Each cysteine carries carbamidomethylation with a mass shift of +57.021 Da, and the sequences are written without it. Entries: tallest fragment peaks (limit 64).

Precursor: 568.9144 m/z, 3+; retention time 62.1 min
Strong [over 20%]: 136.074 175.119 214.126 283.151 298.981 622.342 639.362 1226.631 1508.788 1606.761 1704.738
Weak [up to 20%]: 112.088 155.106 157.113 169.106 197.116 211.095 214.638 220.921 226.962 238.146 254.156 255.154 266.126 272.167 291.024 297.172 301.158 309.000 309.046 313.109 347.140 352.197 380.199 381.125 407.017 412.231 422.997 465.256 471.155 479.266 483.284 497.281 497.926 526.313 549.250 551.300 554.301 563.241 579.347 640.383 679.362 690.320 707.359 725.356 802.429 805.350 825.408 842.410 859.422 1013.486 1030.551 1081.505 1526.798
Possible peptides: {"RGS(ph)PVGNGYAAS(ph)PRR": "95%"}
Mods: phosphorylation on S3 and phosphorylation on S12
Elemental formula: C64H107N25O26P2
Precursor error: -4.7 ppm
Intensity explained: 32%
Bonds covered: 5 of 14
Neutral mass: 1703.721 Da
Order not shown by the fragments: R1-G2, P4-G8, Y9-S12, P13-R14
Interpreted peaks: [(283.151, "b_3-98"), (136.074, "immonium Y"), (1226.631, "y_12-98"), (639.362, "y_6-98"), (175.119, "y_1"), (214.126, "b_2"), (707.359, "b_8-98"), (381.125, "b_3"), (497.281, "y_4-98"), (214.638, "y_3^2"), (563.241, "precursor-17^3"), (805.350, "b_8"), (479.266, "b_5-98"), (802.429, "y_7-98"), (380.199, "b_4-98")]

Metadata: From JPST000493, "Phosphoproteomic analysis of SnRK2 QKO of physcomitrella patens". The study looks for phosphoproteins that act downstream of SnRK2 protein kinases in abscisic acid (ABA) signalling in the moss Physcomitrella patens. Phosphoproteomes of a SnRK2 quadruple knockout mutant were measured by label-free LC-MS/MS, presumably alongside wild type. Phosphopeptide analysis by LC-MS/MS on a TripleTOF 5600; identification with Mascot and label-free quantification with Skyline. Recorded for this sample: organism: Physcomitrella patens. The peptides come from proteins digested with trypsin. Acquisition was done on TripleTOF 5600.